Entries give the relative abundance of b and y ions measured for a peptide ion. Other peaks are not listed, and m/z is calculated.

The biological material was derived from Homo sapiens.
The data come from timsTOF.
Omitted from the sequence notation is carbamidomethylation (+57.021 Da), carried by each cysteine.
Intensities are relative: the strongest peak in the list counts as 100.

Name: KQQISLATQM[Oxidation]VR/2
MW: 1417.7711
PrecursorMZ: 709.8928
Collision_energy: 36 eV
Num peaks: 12
385.219 77 b3+
421.223 77 y3+
498.303 20 b4+
585.336 61 b5+
650.329 9 y5+
698.420 43 b6+
721.366 46 y6+
834.450 100 y7+
921.482 63 y8+
1034.566 61 y9+
1162.625 25 y10+
1290.683 64 y11+

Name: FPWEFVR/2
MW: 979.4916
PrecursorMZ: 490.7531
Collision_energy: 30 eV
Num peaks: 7
245.128 23 b2+
421.256 49 y3+
431.208 24 b3+
550.298 100 y4+
560.250 37 b4+
736.378 95 y5+
833.430 42 y6+

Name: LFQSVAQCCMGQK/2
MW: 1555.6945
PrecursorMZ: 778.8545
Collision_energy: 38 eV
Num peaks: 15
261.160 61 b2+
275.171 63 y2+
332.193 61 y3+
389.218 57 b3+
463.233 60 y4+
476.250 16 b4+
575.319 33 b5+
623.264 62 y5+
783.295 84 y6+
911.353 59 y7+
934.445 100 b8+
982.390 86 y8+
1081.459 40 y9+
1168.491 37 y10+
1296.549 6 y11+

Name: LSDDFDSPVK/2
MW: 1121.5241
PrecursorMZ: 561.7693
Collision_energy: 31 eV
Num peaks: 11
201.123 36 b2+
316.150 27 b3+
343.234 88 y3+
430.266 35 y4+
431.177 44 b4+
545.293 26 y5+
578.246 23 b5+
692.361 24 y6+
807.388 32 y7+
922.415 52 y8+
1009.447 100 y9+

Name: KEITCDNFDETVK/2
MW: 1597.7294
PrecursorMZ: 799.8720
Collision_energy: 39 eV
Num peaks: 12
371.229 94 b3+
472.277 86 b4+
476.271 50 y4+
632.307 56 b5+
747.334 100 b6+
852.410 36 y7+
967.437 74 y8+
1008.445 83 b8+
1127.467 81 y9+
1228.515 69 y10+
1252.515 86 b10+
1470.642 97 y12+

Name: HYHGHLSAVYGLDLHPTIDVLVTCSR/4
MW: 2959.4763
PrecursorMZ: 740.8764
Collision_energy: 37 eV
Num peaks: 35
316.638 44 b5++
373.180 57 b6++
416.696 42 b7++
422.182 48 y3+
452.215 67 b8++
495.210 5 b4+
501.749 53 b9++
523.229 44 y4+
583.281 41 b10++
622.298 42 y5+
630.834 75 y11++
632.269 32 b5+
699.364 33 y12++
725.847 40 b13++
735.382 28 y6+
745.353 27 b6+
782.389 49 b14++
832.385 58 b7+
834.450 28 y7+
850.918 30 b15++
898.472 100 y16++
903.422 24 b8+
949.477 18 y8+
980.004 37 y17++
1002.490 25 b9+
1029.538 30 y18++
1062.561 20 y9+
1065.057 35 y19++
1108.573 28 y20++
1113.558 32 b20++
1163.609 42 y10+
1165.554 17 b10+
1219.634 46 b22++
1260.662 17 y11+
1397.721 33 y12+

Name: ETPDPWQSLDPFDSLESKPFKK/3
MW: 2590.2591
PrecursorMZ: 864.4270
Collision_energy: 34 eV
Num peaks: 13
519.329 93 y4+
711.885 87 y12++
734.456 59 y6+
825.940 100 y14++
854.368 37 b7+
869.457 53 y15++
933.486 99 y16++
976.583 12 y8+
1026.526 79 y17++
1075.052 62 y18++
1178.642 40 y10+
1181.092 46 y20++
1422.763 21 y12+

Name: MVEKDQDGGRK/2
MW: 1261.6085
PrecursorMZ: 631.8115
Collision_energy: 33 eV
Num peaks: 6
417.257 100 y4+
603.281 51 b5+
660.342 71 y6+
775.369 74 y7+
846.366 73 b7+
1032.507 31 y9+

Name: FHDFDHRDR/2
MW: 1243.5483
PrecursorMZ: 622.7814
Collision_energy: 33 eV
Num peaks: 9
285.135 83 b2+
400.162 78 b3+
583.306 73 y4+
662.257 94 b5+
799.316 41 b6+
845.401 34 y6+
955.417 61 b7+
960.428 33 y7+
1070.444 100 b8+

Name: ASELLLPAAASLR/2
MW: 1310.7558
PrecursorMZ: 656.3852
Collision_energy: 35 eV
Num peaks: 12
288.119 31 b3+
375.235 25 y3+
401.203 34 b4+
446.272 22 y4+
514.287 36 b5+
517.309 51 y5+
588.346 23 y6+
627.371 21 b6+
685.399 100 y7+
798.483 79 y8+
911.567 36 y9+
1024.651 22 y10+

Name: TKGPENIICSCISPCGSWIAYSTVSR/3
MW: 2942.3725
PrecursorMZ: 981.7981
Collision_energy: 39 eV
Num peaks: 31
361.219 40 y3+
462.267 47 y4+
507.258 35 b9++
549.299 34 y5+
627.310 28 b6+
630.789 31 b11++
687.331 41 b12++
712.362 80 y6+
730.847 52 b13++
740.394 38 b7+
742.354 100 y13++
783.400 22 y7+
785.870 34 y14++
842.412 68 y15++
853.478 25 b8+
896.484 39 y8+
922.427 52 y16++
931.416 31 b17++
965.943 35 y17++
1013.508 15 b9+
1024.455 47 b18++
1045.958 31 y18++
1080.997 51 b19++
1082.563 24 y9+
1102.500 56 y19++
1116.516 38 b20++
1169.595 32 y10+
1198.048 40 b21++
1226.616 6 y11+
1373.655 23 b12+
1483.700 16 y13+

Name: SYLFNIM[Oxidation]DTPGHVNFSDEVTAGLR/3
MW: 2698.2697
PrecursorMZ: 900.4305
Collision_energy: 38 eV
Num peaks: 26
251.103 36 b2+
364.187 50 b3+
416.262 55 y4+
474.243 79 y9++
511.255 63 b4+
517.309 53 y5+
625.298 74 b5+
696.816 67 b12++
738.382 97 b6+
745.420 58 y7+
799.900 64 y15++
850.424 50 y16++
860.447 20 y8+
876.906 67 b15++
907.937 55 y17++
920.422 53 b16++
947.479 34 y9+
981.455 86 y18++
1000.444 74 b8+
1037.997 45 y19++
1091.991 45 b19++
1095.018 80 y20++
1142.515 24 b20++
1168.552 100 y21++
1206.544 62 b22++
1225.094 65 y22++

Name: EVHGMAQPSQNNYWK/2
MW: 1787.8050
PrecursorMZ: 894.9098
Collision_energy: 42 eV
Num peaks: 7
333.192 55 y2+
366.177 100 b3+
625.276 78 b6+
753.335 46 b7+
939.432 45 y7+
1036.485 99 y8+
1164.543 11 y9+

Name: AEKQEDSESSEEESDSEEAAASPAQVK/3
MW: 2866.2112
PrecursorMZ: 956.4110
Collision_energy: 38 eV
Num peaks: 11
586.283 58 b5+
629.362 100 y6+
675.271 53 b12++
700.399 46 y7+
739.792 58 b13++
771.436 34 y8+
842.473 51 y9+
948.859 70 b17++
1048.899 56 b19++
1091.449 36 b10+
1349.534 26 b12+